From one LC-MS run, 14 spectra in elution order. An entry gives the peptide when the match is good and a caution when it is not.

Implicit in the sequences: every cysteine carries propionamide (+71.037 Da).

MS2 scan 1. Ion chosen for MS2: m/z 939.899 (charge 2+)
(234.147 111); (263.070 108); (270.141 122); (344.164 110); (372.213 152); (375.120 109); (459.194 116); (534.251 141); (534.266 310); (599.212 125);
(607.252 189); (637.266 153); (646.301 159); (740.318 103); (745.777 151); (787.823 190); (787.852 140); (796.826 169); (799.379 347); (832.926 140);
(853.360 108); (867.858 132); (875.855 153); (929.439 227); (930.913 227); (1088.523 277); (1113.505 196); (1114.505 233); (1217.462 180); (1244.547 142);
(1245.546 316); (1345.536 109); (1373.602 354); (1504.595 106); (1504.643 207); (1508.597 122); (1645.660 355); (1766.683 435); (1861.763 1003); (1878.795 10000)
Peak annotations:
  234.147 y(2)
  534.266 y(4)
  799.379 y(6)
  1113.505 y(9)
  1244.547 y(10)
  1373.602 y(11)
  1504.643 y(12)
  1217.462 b(10)
  1345.536 b(11)
  1508.597 b(12)
  1645.660 b(13)
  787.823 y(13)-NH3²⁺
  1878.795 prec
  1114.505 y(9) isotope
Call: LCSMEMGQEHQYHSK - secure
Chemical formula: C77H119N23O26S3
From protein: Calcium-dependent secretion activator 1 (CADPS, Q9ULU8)
Stretches of unproven order: L1-S3, G7-E9, S14-K15

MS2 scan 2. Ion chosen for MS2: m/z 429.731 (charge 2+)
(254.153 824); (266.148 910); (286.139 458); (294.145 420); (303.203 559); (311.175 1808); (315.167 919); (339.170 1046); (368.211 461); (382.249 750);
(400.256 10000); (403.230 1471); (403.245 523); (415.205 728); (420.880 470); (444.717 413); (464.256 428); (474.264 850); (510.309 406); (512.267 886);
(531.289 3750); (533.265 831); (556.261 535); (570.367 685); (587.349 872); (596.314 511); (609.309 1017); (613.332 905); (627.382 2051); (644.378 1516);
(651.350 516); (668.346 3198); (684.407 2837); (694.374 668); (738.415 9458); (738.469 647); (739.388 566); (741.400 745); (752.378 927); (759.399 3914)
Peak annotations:
  303.203 y(3)
  400.256 y(4)
  570.367 y(6)
  627.382 y(7)
  684.407 y(8)
  556.261 b(6)
  382.249 y(4)-H2O
Call: CGGGLPGVK - secure
Chemical formula: C36H63N11O11S
From protein: Brevican core protein (BCAN, Q96GW7)
Stretches of unproven order: G4-L5, G7-K9

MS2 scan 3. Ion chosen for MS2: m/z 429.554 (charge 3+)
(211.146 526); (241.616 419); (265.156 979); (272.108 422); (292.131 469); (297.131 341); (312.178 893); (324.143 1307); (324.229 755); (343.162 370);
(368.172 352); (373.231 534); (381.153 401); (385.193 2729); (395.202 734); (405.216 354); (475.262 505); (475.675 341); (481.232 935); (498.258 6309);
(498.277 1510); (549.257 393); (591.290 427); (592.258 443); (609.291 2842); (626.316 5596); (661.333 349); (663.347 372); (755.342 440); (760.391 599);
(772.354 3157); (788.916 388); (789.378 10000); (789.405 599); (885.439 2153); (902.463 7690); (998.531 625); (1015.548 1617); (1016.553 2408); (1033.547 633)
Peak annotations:
  312.178 y(2)
  498.258 y(3)
  626.316 y(4)
  789.378 y(5)
  902.463 y(6)
  1015.548 y(7)
  272.108 b(2)
  385.193 b(3)
  498.277 b(4)
  661.333 b(5)
  789.405 b(6)
  481.232 y(3)-NH3
  609.291 y(4)-NH3
  772.354 y(5)-NH3
  885.439 y(6)-NH3
  998.531 y(7)-NH3
  211.146 internal PL
  292.131 internal YQ
  324.229 internal PLL
  405.216 internal LYQ
  591.290 internal LYQW
Call: CPLLYQWHR - secure
Chemical formula: C60H87N17O13S
From protein: LanC-like protein 2 (LANCL2, Q9NS86)
Stretches of unproven order: C1-P2, H8-R9

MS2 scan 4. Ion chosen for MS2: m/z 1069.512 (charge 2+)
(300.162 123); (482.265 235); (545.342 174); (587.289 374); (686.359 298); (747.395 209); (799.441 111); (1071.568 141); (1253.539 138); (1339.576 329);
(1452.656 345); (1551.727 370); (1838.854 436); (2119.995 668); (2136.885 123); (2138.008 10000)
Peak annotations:
  545.342 y(4)
  747.395 y(6)
  1339.576 y(11)
  1452.656 y(12)
  1551.727 y(13)
  1838.854 y(15)
  587.289 b(5)
  686.359 b(6)
  799.441 b(7)
  2138.008 prec
Call: EAVCIVLSDDTCSDEKIR - probable
Chemical formula: C87H148N24O34S2
From protein: Transitional endoplasmic reticulum ATPase (VCP, P55072)
Stretches of unproven order: E1-V3, C4-I5, S8-C12, S13-D14, E15-R18

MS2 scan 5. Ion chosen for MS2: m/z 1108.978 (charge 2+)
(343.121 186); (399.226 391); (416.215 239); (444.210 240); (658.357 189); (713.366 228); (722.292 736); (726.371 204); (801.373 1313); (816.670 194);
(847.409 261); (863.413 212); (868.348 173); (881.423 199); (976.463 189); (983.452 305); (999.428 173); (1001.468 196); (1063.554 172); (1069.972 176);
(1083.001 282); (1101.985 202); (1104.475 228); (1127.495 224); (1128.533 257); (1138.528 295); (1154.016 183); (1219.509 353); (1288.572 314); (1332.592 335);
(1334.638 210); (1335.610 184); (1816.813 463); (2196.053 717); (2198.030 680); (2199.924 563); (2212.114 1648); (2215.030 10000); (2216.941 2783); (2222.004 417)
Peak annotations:
  801.373 y(7)
  1104.475 y(10)
  1219.509 y(11)
  1332.592 y(12)
  444.210 b(4)
  722.292 b(6)
  999.428 y(9)-H2O
  868.348 b(7)-NH3
  416.215 a(4)
  2216.941 prec
Call: SENIYDYLDSSEPAENENK - probable
Chemical formula: C93H137N23O40
From protein: Protein prune homolog 2 (PRUNE2, Q8WUY3)
Stretches of unproven order: S1-I4, Y5-D6, S10-E12, P13-K19

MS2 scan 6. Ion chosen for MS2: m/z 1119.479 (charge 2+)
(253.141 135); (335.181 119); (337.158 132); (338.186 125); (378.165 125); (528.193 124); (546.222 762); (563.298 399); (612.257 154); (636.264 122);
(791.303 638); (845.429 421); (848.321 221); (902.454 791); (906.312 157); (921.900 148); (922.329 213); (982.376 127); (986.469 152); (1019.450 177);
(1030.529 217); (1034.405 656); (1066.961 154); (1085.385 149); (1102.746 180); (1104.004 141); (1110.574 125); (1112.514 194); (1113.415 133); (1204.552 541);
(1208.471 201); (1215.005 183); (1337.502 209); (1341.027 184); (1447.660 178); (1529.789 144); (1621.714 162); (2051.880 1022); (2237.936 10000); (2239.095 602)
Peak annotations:
  563.298 y(4)
  845.429 y(7)
  902.454 y(8)
  1030.529 y(9)
  1204.552 y(10)
  1447.660 y(12)
  1621.714 y(13)
  2051.880 y(17)
  546.222 b(5)
  791.303 b(7)
  848.321 b(8)
  1034.405 b(9)
  1208.471 b(10)
Call: ADPDFACGWCQGPGQCTLR - secure
Chemical formula: C94H140N28O30S3
From protein: Plexin-A4 (PLXNA4, Q9HCM2)
Stretches of unproven order: A1-D2, P3-F5, P13-Q15, C16-R19

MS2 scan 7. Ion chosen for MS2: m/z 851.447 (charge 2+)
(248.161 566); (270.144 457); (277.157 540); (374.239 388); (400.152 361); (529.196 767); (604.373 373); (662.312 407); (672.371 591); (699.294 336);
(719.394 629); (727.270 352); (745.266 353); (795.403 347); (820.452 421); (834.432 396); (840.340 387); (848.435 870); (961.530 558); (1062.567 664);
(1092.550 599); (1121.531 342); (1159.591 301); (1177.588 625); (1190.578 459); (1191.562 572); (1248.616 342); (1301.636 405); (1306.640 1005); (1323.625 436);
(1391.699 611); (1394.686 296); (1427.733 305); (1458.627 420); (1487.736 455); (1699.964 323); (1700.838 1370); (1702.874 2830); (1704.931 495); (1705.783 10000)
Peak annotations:
  374.239 y(3)
  1301.636 y(11)
  270.144 b(3)-H2O
Call: SSLIDDNNEINLNIK - uncertain

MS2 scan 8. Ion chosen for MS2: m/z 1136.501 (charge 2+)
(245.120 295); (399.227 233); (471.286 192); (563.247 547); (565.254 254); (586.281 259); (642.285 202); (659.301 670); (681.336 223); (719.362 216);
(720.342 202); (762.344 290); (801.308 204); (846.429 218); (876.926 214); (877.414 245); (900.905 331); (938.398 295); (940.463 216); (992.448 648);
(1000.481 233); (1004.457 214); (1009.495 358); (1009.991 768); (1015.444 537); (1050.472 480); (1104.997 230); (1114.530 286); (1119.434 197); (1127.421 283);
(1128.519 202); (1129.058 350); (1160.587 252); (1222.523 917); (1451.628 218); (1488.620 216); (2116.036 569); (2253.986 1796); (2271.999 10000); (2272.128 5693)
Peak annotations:
  563.247 y(5)
  719.362 y(6)
  877.414 y(8)
  992.448 y(9)
  1222.523 y(11)
  659.301 b(5)
  1050.472 b(8)
  2271.999 prec
Call: GWTQWYDLTEDGTRPQAM[+15.9949]T - probable
Chemical formula: C99H142N26O34S
From protein: Extended synaptotagmin-2 (ESYT2, A0FGR8)
Stretches of unproven order: G1-W5, Y6-L8, T9-E10, G12-T13, P15-T19

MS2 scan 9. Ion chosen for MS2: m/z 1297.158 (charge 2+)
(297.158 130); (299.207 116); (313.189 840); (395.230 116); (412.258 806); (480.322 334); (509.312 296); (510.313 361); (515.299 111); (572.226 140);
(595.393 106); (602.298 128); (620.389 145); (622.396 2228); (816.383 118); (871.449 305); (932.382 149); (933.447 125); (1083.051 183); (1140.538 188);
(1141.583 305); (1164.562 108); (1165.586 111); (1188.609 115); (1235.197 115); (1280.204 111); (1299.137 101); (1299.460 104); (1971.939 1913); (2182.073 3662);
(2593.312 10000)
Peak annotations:
  1971.939 y(18)
  2182.073 y(20)
  313.189 b(3)
  412.258 b(4)
  509.312 b(5)
  622.396 b(6)
  299.207 y(3)-H2O
  933.447 y(9)-NH3
  1188.609 y(22)-H2O²⁺
  395.230 b(4)-NH3
Call: AQLVPLPPSTYVEFTVSGTDCVAK - uncertain

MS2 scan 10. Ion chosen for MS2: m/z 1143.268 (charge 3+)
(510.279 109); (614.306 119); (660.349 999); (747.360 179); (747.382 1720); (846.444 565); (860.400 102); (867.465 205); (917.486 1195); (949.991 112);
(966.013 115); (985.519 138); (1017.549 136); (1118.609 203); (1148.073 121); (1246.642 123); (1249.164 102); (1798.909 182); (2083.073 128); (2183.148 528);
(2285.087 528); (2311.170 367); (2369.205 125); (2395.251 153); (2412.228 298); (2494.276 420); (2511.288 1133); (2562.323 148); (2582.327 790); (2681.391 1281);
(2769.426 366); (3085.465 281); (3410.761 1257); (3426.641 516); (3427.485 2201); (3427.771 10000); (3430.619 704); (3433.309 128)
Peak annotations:
  660.349 y(5)
  747.382 y(6)
  846.444 y(7)
  917.486 y(8)
  1246.642 y(11)
  2562.323 y(24)
  1798.909 b(17)
  2083.073 b(20)
  2311.170 b(22)
  2412.228 b(23)
  2511.288 b(24)
  2582.327 b(25)
  2681.391 b(26)
  2494.276 b(24)-NH3
  3427.771 prec
Call: LKPPFPADVGVFGCPTTVANVETVAVSPTICR - probable
Chemical formula: C154H247N39O45S2
From protein: NADH dehydrogenase [ubiquinone] flavoprotein 1, mitochondrial (NDUFV1, P49821)
Stretches of unproven order: L1-D8, V9-T17, V18-N20, P28-R32

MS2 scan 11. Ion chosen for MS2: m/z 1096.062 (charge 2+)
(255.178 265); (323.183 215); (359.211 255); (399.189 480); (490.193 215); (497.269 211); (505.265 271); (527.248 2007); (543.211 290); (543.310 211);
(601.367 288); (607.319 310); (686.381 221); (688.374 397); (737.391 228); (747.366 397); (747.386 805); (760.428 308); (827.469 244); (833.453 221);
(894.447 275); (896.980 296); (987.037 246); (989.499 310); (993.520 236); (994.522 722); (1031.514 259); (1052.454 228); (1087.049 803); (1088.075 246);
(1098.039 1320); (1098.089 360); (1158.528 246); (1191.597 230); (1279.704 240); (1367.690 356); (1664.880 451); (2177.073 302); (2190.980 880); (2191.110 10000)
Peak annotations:
  1367.690 y(12)
  1664.880 y(15)
  896.980 y(16)²⁺
  399.189 b(4)
  527.248 b(5)
  737.391 b(7)
  1087.049 prec-H2O²⁺
  2191.110 prec
Call: SPDVQPISASAAYILSEICR - uncertain

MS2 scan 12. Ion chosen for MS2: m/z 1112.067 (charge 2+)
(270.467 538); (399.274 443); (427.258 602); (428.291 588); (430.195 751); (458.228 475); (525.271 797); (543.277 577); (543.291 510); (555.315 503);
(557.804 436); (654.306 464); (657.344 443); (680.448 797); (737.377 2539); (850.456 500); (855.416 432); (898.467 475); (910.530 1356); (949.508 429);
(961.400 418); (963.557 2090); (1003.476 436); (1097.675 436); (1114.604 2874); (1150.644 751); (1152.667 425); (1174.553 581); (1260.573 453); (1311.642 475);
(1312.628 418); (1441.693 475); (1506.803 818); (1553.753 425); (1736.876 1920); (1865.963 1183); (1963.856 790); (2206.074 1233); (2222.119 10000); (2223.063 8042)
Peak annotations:
  737.377 y(6)
  850.456 y(7)
  963.557 y(8)
  1506.803 y(13)
  430.195 b(4)
  543.277 b(5)
  961.400 b(8)
  1260.573 b(11)
  525.271 b(5)-H2O
Call: EAQTLCDELSVLIGEQYLK - probable
Chemical formula: C97H159N23O34S
From protein: Microtubule-actin cross-linking factor 1, isoforms 1/2/3/4/5 (MACF1, Q9UPN3)
Stretches of unproven order: E1-T4, D7-E8, L9-V11, G14-K19

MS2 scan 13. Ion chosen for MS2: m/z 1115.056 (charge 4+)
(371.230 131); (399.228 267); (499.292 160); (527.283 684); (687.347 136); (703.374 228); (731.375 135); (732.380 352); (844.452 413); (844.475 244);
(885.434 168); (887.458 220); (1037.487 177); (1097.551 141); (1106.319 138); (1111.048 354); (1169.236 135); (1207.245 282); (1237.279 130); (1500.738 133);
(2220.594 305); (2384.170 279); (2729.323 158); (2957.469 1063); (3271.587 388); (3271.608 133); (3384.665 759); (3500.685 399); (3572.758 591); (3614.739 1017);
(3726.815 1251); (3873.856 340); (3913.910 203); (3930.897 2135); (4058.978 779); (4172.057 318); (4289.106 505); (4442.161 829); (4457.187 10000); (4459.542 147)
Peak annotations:
  687.347 y(5)
  885.434 y(7)
  2384.170 y(21)
  2957.469 y(26)
  3271.587 y(29)
  3384.665 y(30)
  3726.815 y(33)
  3873.856 y(34)
  3930.897 y(35)
  4058.978 y(36)
  4172.057 y(37)
  399.228 b(4)
  527.283 b(5)
  731.375 b(7)
  844.452 b(8)
  1500.738 b(14)
  3572.758 b(33)
  3913.910 y(35)-NH3
  371.230 a(4)
  499.292 a(5)
  703.374 a(7)
  4457.187 prec
Call: GLDLQGFLNDLENAPEFSIVVLHACAHNPTGIDPTPEQWK - probable
Chemical formula: C200H302N52O62S
From protein: Aspartate aminotransferase, cytoplasmic (GOT1, P17174)
Stretches of unproven order: G1-D3, N9-D10, E12-A14, P15-I19, V20-D33, P34-T35, P36-K40

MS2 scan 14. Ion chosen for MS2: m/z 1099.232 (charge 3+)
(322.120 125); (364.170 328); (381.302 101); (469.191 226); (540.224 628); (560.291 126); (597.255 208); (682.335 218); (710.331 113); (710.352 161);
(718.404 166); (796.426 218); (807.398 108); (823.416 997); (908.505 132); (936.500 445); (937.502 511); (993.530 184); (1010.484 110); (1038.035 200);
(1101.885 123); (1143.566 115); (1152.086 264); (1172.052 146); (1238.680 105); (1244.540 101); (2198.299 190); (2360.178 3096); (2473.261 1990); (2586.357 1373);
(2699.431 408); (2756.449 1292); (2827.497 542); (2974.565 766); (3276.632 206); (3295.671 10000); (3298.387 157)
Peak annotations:
  1152.086 y(20)²⁺
  2360.178 y(21)
  2473.261 y(22)
  2586.357 y(23)
  2699.431 y(24)
  2756.449 y(25)
  2827.497 y(26)
  2974.565 y(27)
  322.120 b(2)
  469.191 b(3)
  540.224 b(4)
  597.255 b(5)
  710.331 b(6)
  823.416 b(7)
  936.500 b(8)
  993.530 b(9)
  1143.566 y(20)-NH3²⁺
  682.335 a(6)
  908.505 a(8)
  3295.671 prec
  937.502 b(8) isotope
Call: FCFAGLLIGQTEVDIMSHATQAIFEILEK - probable
Chemical formula: C150H235N35O44S2
From protein: Bifunctional phosphoribosylaminoimidazole carboxylase/phosphoribosylaminoimidazole succinocarboxamide synthetase (PAICS, P22234)
Stretches of unproven order: F1-C2, Q10-K29

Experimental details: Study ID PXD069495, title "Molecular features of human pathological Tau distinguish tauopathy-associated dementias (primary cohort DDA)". Sample: Homo sapiens. Recorded for this sample: material: cerebral cortex; clinical group: Alzheimer disease; extract: sarkosyl-insoluble fraction. Proteolysis was carried out with trypsin. Data were collected on timsTOF Pro.